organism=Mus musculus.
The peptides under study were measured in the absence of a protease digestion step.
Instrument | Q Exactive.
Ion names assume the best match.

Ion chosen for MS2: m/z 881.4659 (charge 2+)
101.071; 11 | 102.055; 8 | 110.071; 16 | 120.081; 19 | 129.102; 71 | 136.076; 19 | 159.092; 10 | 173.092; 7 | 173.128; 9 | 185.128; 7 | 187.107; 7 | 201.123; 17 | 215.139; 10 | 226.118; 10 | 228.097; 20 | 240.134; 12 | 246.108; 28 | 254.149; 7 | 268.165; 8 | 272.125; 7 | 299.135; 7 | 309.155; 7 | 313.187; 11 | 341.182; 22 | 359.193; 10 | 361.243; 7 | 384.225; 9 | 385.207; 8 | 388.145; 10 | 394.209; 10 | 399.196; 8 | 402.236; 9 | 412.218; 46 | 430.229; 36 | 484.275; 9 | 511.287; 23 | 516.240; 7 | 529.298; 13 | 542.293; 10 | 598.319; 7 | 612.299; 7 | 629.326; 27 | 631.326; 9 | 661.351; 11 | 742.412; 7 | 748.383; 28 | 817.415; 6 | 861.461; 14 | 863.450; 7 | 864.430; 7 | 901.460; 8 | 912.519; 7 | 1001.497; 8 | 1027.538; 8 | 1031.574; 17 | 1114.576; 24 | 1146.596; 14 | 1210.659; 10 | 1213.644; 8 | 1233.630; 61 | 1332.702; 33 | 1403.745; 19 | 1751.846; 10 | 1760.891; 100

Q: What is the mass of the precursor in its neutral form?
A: A neutral mass of 1760.917 Da follows from (m/z − 1.00728) × 2.

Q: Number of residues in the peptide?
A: A total of 18 residues.

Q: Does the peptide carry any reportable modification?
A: No, none.

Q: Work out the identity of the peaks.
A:
y3	361.243
y6	661.351
y7	748.383
y8	861.461
y10	1031.574
y11	1146.596
y12	1233.630
y13	1332.702
y14	1403.745
b3	246.108
b4	359.193
b5	430.229
b6	529.298
b10	901.460
y1-H2O	102.055
y2-H2O	215.139
b3-H2O	228.097
b4-H2O	341.182
b5-H2O	412.218
b6-H2O	511.287
b7-H2O	598.319
a5	402.236
internal-LS-CO	173.128
internal-LA	185.128
internal-VS	187.107
internal-LS	201.123
internal-SGNE	388.145

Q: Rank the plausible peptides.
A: SGTLAVSDGLLSGNEKIT (99%)

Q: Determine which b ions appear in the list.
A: b3, b4, b5, b6 and b10.

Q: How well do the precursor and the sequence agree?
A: Error +0.9 ppm vs. calculated m/z 881.4651.

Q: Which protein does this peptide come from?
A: Keratin, type I cytoskeletal 19 (Krt19, P19001), residues 69 to 86.